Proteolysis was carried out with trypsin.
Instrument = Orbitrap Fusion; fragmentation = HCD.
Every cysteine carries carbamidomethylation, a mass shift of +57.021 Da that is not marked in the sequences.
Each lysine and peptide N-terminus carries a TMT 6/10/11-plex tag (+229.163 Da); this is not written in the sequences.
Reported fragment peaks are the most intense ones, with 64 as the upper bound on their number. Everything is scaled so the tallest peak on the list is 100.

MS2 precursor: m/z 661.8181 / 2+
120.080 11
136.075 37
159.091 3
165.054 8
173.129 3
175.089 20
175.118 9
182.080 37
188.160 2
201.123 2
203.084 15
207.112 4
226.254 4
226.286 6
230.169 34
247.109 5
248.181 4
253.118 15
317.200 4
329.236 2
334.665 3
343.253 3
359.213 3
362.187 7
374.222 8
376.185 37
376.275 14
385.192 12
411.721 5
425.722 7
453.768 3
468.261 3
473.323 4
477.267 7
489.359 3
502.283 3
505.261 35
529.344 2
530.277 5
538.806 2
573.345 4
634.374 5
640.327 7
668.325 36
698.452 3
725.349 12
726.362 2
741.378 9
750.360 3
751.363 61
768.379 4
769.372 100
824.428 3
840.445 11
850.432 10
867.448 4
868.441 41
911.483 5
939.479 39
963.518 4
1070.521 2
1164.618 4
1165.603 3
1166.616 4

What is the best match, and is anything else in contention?
SGMYTVAMAY (confident, 99%)

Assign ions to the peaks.
182.08 y1 +Y
253.12 y2 +A
317.20 b1 +S
374.22 b2 +G
505.26 b3 +M
668.33 b4 +Y
769.37 b5 +T
868.44 b6 +V
939.48 b7 +A
1070.52 b8 +M
751.36 b5-H2O
850.43 b6-H2O
477.27 a3
640.33 a4
741.38 a5
840.45 a6
911.48 a7
173.13 internal-TV-CO
175.09 internal-AM-CO
201.12 internal-TV
203.08 internal-AM
136.08 immonium Y
230.17 cleaved tag

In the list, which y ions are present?
y1 and y2.

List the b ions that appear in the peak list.
b1, b2, b3, b4, b5, b6, b7 and b8.

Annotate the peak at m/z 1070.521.
mz=1070.521; ion=b8; description=the first 8 residues (SGMYTVAM), charge 1+

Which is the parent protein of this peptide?
26S proteasome non-ATPase regulatory subunit 1 (PSMD1, Q99460), residues 581 to 590.